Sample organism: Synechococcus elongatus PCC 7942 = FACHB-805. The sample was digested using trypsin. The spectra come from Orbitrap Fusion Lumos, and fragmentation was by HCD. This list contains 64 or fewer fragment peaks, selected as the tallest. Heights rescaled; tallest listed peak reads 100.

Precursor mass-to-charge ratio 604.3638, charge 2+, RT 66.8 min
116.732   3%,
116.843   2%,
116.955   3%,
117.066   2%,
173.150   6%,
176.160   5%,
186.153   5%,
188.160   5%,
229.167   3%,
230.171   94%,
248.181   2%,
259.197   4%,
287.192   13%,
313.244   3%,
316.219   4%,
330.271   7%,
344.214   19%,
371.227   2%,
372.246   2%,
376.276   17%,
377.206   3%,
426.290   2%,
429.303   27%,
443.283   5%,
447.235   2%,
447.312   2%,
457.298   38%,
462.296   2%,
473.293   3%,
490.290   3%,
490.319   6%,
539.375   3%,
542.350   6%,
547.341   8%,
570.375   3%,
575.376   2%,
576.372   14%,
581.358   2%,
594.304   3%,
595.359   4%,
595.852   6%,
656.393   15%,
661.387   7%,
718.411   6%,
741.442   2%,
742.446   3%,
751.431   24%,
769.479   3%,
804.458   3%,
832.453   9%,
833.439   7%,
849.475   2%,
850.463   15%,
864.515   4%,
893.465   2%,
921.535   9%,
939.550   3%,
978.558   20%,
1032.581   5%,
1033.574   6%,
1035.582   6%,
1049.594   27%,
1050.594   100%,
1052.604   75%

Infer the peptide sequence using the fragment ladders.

Neutral precursor mass: 1206.713 Da, from m/z 604.3638 at charge 2+.

y series, read from the C-terminus, starting from water plus a proton (19.018):
y1 376.276: +357.258 = K(+229.16)
y2 490.319: +114.043 = N
y3 547.341: +57.022 = G
y5 751.431: +204.090 = possibly F + G (order not shown)
y6 864.515: +113.084 = L/I
y7 921.535: +57.020 = G
From the last y ion to the whole peptide (MH+): 286.19 = G with the terminal +229.16

The b ladder begins at 1.007 (a proton) and is read from the N-terminus:
b1 287.192: +286.185 = G with the terminal +229.16
b2 344.214: +57.022 = G
b3 457.298: +113.084 = L/I
b5 661.387: +204.089 = possibly F + G (order not shown)
b6 718.411: +57.024 = G
b7 832.453: +114.042 = N
Gap from the last b ion to MH+ - H2O: 357.26 = K(+229.16)

Combined: (+229.16)-GGL[gap 204.089]GNK(+229.16). These steps give only the mass of each gap. Read L as L or I.

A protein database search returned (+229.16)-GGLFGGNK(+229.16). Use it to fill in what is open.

204.089 Da is FG, whose residues add up to 204.090.
Calculated mass 1206.713 Da; observed 1206.713 Da.

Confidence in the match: 99%
Ions assigned: cleaved tag = 230.171, b3+ = 457.298, a3+ = 429.303, y5+ = 751.431, b2+ = 344.214, y1+ = 376.276, b1+ = 287.192, b7+ = 832.453, y7+ = 921.535, y3+ = 547.341, b5+ = 661.387, y2+ = 490.319, b6+ = 718.411, precursor-NH3++ = 595.852, a1+ = 259.197, a2+ = 316.219, precursor-H2O++ = 595.359, y6+ = 864.515, a7+ = 804.458, y2-NH3+ = 473.293